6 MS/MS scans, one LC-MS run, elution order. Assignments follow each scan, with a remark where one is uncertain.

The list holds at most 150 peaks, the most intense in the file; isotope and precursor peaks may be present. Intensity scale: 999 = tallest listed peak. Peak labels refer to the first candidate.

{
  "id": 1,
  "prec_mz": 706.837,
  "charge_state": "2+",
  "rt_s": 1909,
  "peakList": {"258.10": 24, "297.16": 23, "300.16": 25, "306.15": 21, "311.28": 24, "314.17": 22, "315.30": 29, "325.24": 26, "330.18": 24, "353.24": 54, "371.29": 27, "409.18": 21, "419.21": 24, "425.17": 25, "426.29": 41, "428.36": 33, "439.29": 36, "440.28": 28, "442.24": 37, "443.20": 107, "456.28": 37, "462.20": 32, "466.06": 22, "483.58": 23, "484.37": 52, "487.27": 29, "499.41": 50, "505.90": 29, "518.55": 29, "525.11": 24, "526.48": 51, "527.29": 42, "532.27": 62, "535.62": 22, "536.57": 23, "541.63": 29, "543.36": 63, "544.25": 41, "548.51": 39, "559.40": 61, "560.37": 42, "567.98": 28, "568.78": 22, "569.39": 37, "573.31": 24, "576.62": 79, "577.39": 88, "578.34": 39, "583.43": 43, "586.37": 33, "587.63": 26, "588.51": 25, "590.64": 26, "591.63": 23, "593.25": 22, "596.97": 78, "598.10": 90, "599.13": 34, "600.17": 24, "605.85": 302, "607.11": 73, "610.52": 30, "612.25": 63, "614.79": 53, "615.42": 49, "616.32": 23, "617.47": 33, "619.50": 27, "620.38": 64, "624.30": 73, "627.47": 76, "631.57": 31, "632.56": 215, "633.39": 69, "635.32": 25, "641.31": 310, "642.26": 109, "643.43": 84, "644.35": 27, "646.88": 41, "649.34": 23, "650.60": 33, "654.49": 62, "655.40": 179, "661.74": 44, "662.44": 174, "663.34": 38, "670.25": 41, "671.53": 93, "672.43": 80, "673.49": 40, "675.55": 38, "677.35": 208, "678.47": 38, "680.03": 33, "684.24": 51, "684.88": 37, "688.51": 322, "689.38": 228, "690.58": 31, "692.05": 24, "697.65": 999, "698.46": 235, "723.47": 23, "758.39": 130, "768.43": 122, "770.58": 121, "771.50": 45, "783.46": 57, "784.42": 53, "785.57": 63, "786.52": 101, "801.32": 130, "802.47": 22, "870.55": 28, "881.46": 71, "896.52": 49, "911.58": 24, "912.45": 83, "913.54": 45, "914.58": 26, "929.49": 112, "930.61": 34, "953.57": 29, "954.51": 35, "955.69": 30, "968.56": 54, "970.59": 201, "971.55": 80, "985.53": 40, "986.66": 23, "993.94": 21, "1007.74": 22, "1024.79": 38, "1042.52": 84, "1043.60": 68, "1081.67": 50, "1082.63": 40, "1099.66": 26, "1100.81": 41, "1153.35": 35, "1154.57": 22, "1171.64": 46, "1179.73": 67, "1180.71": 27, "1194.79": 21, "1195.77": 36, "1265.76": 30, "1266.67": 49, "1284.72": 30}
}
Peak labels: no ion series assigned
Possible identities: no peptide assigned

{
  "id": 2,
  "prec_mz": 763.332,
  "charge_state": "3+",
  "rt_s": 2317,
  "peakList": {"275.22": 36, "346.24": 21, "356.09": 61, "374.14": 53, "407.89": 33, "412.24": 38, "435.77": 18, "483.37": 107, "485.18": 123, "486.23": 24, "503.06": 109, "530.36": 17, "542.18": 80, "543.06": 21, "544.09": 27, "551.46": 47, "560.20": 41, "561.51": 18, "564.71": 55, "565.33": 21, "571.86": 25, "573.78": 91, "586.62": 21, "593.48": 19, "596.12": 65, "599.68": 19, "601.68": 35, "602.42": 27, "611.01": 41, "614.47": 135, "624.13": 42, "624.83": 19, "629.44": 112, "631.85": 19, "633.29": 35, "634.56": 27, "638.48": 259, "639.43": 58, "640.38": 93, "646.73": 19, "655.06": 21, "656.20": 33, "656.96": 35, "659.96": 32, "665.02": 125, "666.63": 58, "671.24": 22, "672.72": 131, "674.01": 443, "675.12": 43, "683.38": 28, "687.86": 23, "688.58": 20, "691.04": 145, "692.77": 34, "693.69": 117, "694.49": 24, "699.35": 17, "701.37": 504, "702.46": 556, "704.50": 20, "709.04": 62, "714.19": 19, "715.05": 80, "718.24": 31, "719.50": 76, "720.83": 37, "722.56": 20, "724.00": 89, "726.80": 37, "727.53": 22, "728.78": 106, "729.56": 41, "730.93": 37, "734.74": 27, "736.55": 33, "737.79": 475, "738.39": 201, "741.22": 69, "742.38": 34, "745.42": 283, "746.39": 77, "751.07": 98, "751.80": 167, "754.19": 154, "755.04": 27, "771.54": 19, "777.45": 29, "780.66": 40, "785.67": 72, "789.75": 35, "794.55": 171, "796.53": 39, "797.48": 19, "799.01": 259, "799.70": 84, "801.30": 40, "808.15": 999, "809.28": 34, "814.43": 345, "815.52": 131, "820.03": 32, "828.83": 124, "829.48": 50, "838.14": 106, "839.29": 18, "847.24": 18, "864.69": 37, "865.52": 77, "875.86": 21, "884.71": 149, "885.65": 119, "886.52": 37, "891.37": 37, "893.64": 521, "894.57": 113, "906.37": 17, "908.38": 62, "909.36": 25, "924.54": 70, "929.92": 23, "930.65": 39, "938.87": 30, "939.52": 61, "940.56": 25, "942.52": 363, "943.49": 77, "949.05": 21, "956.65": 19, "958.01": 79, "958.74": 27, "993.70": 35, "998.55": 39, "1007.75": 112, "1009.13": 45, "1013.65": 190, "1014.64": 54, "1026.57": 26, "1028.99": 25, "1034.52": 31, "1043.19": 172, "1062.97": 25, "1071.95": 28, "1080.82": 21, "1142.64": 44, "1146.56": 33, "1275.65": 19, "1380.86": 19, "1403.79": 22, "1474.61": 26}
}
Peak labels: 275.22: y3, 374.14: b3, 412.24: y4, 483.37: y5, 485.18: b4-H2O, 486.23: b4-H2O M+1, 503.06: b4, 542.18: b5-H2O, 543.06: b5-H2O M+1, 560.20: b5, 573.78: b10^2, 614.47: y6, 629.44: b11-H2O^2, 638.48: b11^2, 640.38: y13^2, 665.02: b12-H2O^2, 674.01: b12^2, 691.04: y14^2, 701.37: y7, 702.46: b13^2, 715.05: b21^3, 728.78: b14-H2O^2, 737.79: b14^2, 754.19: b7-NH3, 755.04: b7-NH3 M+1, 794.55: b15^2, 799.01: y16-H2O^2, 808.15: y16^2, 814.43: y8, 815.52: y8 M+1, 828.83: b16-H2O^2, 838.14: b16^2, 893.64: y18^2, 908.38: b8, 909.36: b8 M+1, 942.52: y10, 943.49: y10 M+1, 1007.75: b19^2, 1013.65: y11, 1014.64: y11 M+1, 1043.19: b20^2, 1142.64: y12, 1146.56: b10, 1474.61: b14
Possible identities: {"C[Pyro-carbamidomethyl]ETEGNPHTHEAGALSMAHAGK": "70%"}

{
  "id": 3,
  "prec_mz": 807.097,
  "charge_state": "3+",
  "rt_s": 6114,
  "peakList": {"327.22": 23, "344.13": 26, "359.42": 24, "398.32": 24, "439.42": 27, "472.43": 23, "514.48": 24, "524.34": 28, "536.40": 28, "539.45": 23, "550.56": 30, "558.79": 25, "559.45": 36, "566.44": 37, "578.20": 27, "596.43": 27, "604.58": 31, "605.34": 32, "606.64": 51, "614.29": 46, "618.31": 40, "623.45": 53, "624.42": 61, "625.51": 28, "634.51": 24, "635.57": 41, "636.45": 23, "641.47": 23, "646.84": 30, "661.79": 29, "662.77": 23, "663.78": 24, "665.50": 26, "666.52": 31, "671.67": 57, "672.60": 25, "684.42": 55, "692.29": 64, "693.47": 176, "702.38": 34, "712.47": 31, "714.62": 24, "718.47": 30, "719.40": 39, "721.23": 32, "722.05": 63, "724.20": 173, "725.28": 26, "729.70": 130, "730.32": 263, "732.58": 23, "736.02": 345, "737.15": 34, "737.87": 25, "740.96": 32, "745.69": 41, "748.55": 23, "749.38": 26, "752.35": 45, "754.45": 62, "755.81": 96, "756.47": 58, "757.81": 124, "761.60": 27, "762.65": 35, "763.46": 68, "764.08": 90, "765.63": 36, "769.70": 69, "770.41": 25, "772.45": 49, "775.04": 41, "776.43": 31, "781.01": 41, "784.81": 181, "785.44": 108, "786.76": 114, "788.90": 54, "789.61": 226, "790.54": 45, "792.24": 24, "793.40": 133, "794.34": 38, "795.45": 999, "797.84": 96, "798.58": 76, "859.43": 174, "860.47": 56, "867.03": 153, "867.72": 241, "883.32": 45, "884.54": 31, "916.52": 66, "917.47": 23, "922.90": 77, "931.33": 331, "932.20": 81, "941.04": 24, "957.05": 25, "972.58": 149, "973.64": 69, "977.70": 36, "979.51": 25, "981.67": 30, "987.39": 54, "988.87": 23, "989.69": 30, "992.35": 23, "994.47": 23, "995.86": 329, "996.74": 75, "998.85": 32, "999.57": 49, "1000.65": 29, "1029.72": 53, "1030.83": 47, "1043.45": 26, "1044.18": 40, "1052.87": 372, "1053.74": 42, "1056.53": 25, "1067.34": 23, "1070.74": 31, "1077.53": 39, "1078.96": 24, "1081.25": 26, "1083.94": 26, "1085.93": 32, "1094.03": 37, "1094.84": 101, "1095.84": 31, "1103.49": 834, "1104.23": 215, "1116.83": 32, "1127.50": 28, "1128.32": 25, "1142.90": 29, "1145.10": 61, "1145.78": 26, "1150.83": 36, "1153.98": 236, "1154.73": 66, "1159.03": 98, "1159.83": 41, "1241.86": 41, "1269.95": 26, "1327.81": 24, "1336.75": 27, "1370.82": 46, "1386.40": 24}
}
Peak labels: 472.43: y4, 736.02: y18^3, 793.40: y13^2, 867.03: y14^2, 931.33: y15^2, 995.86: y16^2, 1052.87: y17^2, 1077.53: b9, 1103.49: y18^2, 1153.98: y19^2
Possible identities: {"ITTNEQFNELIQSD[Carbamidomethyl]KEIIVK": "30%", "ITTNEQFNELIQSDKE[Carbamidomethyl]IIVK": "20%", "ITTNEQFNELIQSDK[Carbamidomethyl]EIIVK": "15%", "ITTNEQFNE[Carbamidomethyl]LIQSDKEIIVK": "5%"}
Positional isomers that this scan does not fully resolve.

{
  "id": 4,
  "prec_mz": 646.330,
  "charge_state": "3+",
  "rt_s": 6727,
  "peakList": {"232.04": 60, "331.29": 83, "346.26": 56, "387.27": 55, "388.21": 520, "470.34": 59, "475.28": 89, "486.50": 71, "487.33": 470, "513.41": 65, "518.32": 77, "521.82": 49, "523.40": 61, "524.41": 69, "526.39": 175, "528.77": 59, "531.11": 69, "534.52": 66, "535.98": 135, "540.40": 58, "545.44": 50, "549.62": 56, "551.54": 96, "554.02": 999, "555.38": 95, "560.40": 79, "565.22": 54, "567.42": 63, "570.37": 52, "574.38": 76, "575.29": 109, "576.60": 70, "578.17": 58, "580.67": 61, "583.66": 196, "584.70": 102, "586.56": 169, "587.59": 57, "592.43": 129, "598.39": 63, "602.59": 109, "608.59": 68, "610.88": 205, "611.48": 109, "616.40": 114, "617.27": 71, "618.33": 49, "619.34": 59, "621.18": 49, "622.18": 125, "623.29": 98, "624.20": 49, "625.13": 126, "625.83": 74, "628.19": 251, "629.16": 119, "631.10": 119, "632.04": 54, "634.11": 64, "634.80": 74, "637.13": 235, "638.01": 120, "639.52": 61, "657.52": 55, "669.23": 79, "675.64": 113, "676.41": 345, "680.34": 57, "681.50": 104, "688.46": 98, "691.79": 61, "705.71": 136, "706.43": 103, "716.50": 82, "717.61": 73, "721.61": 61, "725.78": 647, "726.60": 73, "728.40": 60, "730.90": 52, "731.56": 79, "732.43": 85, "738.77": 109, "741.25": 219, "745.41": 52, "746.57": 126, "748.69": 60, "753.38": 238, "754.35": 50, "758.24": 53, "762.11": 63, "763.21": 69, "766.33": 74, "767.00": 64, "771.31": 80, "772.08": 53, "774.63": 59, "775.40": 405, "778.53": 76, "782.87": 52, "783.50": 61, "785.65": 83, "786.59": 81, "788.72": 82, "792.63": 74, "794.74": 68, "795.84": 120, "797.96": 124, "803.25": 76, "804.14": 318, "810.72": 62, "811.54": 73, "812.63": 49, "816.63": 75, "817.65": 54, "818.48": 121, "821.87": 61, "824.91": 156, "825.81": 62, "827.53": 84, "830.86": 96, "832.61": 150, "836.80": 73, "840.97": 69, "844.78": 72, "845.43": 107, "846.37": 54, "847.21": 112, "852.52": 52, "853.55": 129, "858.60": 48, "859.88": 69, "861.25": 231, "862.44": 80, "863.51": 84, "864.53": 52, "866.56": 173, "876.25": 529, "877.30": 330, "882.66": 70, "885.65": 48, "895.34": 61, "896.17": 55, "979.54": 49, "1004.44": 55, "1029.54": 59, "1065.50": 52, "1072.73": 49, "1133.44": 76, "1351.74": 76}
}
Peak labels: 331.29: y3, 388.21: y4, 487.33: y5, 586.56: y6, 587.59: y6 M+1, 657.52: y7, 676.41: b12^2, 725.78: b13^2, 775.40: b14^2, 804.14: b15^2, 818.48: b7, 830.86: y16^2, 853.55: b16^2, 1004.44: b9, 1133.44: b10, 1351.74: b12
Possible identities: {"LYQN[Deamidated]GQIGEEFAVVGVGR": "70%", "LYQNGQ[Deamidated]IGEEFAVVGVGR": "10%", "LYQ[Deamidated]NGQIGEEFAVVGVGR": "5%"}
Positional isomers that this scan does not fully resolve.

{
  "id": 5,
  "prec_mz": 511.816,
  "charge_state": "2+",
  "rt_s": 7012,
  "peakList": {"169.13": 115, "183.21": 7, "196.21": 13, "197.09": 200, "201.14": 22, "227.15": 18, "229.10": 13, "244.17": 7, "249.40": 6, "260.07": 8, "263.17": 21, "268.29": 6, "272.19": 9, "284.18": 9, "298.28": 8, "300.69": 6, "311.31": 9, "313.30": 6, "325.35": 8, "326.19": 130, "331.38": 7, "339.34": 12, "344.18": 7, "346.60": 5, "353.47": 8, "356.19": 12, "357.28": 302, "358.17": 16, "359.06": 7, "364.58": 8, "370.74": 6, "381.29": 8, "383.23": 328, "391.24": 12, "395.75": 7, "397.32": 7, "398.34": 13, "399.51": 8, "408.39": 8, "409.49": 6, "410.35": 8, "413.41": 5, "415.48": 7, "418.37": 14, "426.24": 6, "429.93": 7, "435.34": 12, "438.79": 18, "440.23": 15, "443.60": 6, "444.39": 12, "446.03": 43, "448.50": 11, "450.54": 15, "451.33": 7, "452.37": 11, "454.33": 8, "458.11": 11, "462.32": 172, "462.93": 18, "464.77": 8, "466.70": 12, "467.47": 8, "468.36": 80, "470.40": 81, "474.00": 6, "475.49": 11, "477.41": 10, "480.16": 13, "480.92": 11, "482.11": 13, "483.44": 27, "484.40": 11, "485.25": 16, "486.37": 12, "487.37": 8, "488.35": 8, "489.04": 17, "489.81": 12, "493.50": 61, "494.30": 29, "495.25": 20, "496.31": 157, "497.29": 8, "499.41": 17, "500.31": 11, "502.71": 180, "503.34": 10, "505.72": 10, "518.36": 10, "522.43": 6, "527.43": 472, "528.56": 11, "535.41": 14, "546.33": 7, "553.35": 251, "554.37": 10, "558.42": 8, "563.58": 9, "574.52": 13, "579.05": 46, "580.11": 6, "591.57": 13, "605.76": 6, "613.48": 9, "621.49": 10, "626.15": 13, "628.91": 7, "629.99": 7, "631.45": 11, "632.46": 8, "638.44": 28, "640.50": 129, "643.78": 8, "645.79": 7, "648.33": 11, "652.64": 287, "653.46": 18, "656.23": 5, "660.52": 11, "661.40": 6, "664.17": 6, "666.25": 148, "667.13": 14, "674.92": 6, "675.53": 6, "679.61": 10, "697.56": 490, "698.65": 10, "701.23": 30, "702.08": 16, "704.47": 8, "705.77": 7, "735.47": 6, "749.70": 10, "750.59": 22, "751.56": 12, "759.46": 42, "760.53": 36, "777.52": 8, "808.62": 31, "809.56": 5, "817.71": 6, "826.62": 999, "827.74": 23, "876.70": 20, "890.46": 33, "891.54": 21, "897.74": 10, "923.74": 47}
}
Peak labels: no ion series assigned
Possible identities: none found

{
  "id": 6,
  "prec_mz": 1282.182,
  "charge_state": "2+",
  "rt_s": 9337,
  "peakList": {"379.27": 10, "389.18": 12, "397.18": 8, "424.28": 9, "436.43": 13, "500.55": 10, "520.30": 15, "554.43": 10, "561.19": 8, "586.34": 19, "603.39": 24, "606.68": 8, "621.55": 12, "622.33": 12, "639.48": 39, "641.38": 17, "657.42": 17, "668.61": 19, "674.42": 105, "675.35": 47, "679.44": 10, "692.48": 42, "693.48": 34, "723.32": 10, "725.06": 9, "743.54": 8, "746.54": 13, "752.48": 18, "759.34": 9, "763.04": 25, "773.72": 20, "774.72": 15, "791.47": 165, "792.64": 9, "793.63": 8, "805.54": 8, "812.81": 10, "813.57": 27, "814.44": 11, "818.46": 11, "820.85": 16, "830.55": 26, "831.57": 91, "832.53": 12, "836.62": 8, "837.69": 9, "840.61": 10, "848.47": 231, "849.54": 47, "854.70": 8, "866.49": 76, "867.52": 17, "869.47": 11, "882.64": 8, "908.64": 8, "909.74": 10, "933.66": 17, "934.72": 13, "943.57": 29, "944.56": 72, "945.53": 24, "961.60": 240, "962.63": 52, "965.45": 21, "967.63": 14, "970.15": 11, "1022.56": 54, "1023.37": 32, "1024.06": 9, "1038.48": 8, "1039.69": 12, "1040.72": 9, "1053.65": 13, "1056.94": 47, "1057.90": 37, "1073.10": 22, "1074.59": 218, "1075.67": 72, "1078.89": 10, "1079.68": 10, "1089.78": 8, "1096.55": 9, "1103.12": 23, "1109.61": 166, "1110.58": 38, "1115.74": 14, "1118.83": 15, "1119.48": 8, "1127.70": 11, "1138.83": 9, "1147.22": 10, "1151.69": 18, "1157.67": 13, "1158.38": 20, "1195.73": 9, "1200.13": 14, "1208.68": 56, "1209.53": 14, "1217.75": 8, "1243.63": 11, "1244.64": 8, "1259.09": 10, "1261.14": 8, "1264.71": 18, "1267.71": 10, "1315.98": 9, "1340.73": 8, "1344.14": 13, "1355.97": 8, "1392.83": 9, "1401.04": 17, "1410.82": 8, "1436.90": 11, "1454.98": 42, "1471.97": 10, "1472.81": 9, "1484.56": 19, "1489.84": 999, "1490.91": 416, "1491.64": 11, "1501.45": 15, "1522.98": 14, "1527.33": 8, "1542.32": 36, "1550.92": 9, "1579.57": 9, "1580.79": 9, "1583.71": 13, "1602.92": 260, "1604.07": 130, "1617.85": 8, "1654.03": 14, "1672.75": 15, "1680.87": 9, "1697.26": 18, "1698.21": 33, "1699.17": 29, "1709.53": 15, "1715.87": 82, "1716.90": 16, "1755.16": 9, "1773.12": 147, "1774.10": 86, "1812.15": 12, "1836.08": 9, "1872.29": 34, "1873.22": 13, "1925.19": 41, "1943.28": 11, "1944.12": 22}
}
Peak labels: 603.39: b5-H2O, 639.48: y5, 674.42: b6-H2O, 675.35: b6-H2O M+1, 692.48: b6, 791.47: b7, 792.64: b7 M+1, 830.55: b8-H2O, 831.57: b8-NH3, 832.53: b8-NH3 M+1, 848.47: b8 or y7-H2O, 866.49: y7, 867.52: y7 M+1, 943.57: b9-H2O, 944.56: b9-NH3, 945.53: b9-NH3 M+1, 961.60: b9, 962.63: b9 M+1, 965.45: y8, 1022.56: y9, 1023.37: y9 M+1, 1074.59: b10, 1075.67: b10 M+1, 1109.61: y10, 1110.58: y10 M+1, 1208.68: y11, 1209.53: y11 M+1, 1454.98: b14, 1489.84: y14, 1490.91: y14 M+1, 1602.92: y15, 1604.07: y15 M+1, 1698.21: b17, 1699.17: b17 M+1, 1715.87: y16, 1716.90: y16 M+1, 1773.12: y17, 1774.10: y17 M+1
Possible identities: {"[Carbamidomethyl]-YSVLTAVGLLPIAVSGVNIDDMMK": "65%"}

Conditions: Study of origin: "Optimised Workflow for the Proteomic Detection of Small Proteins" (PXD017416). The material is from Bacillus subtilis subsp. subtilis str. 168. Conditions of this sample: strain: 168 trp+; material: cells; extract: trypsin digest; method: LTQ Orbitrap Elite, CID. Protein cleavage by trypsin. Fragmented using CID. Fragment m/z values are accurate only to about 0.5.